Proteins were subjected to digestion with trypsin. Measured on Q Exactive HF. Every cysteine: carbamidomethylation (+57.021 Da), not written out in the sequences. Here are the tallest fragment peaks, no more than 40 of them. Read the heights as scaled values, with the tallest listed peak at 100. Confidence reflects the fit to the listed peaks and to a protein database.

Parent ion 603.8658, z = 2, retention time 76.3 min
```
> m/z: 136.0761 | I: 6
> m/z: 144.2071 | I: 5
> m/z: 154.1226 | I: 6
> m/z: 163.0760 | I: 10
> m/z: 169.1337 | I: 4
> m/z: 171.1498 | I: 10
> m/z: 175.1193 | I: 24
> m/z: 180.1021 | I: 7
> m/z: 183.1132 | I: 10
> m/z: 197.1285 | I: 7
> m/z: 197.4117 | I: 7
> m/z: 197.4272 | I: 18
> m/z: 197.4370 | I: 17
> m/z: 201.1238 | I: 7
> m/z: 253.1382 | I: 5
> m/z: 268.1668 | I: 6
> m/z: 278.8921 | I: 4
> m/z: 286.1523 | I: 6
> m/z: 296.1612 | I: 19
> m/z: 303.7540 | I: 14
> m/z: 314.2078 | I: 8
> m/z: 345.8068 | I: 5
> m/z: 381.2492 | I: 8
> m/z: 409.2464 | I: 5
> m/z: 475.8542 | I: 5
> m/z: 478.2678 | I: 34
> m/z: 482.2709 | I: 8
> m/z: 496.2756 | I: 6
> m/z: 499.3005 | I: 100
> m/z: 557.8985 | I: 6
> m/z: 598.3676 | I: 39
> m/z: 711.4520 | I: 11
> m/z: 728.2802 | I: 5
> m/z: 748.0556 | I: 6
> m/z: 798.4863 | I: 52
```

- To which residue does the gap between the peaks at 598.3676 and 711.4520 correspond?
  The gap is 113.0844, which matches leucine or isoleucine (L/I), residue mass 113.0841.

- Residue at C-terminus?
  Arginine (R)

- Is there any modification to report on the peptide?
  The answer is yes: cyclisation to pyroglutamate on the N-terminus.

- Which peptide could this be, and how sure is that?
  (pyro)-QALLSLVPVQR 0.99

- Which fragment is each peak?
  175.1193 y1; 499.3005 y4; 598.3676 y5; 711.4520 y6; 798.4863 y7; 296.1612 b3; 409.2464 b4; 496.2756 b5; 286.1523 y2-NH3; 482.2709 y4-NH3; 478.2678 b5-H2O; 268.1668 a3; 381.2492 a4; 169.1337 VP-CO internal; 183.1132 LS-H2O internal; 197.1285 VP internal; 201.1238 LS internal; 314.2078 LLS internal

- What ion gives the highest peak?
  m/z 499.3005, ion y4, the last 4 residues (PVQR), charge 1+.

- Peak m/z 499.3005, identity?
  It is y4 at m/z 499.3005: the last 4 residues (PVQR), charge 1+.